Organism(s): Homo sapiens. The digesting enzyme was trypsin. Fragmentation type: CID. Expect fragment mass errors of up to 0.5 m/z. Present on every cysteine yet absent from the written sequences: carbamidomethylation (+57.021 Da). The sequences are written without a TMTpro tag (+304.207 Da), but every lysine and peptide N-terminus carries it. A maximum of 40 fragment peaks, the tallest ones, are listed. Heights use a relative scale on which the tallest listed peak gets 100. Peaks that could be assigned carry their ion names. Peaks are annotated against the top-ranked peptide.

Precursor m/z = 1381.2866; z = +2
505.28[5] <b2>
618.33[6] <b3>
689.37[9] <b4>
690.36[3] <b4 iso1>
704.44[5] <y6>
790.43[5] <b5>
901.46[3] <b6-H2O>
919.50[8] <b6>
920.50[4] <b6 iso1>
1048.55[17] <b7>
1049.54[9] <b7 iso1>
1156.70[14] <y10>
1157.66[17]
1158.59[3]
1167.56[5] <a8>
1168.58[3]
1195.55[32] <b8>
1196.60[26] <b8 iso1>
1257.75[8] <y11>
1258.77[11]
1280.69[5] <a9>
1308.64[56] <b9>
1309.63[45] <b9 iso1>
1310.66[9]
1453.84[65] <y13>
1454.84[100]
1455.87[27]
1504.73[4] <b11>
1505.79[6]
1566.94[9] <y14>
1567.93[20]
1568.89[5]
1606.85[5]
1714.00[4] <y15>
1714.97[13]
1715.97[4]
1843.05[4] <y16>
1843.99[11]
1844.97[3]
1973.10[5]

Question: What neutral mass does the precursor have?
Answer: 2760.559 Da, calculated as (m/z − 1.00728) × 2.

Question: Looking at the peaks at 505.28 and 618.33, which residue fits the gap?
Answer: They sit 113.05 apart, and that matches leucine or isoleucine (L/I) (residue mass 113.08).

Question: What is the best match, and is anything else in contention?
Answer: AELATEEFLPVTPILEGFVILR
Confidence in the match: 99%
Competing matches: -

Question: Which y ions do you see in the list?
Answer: y6, y10, y11, y13, y14, y15 and y16.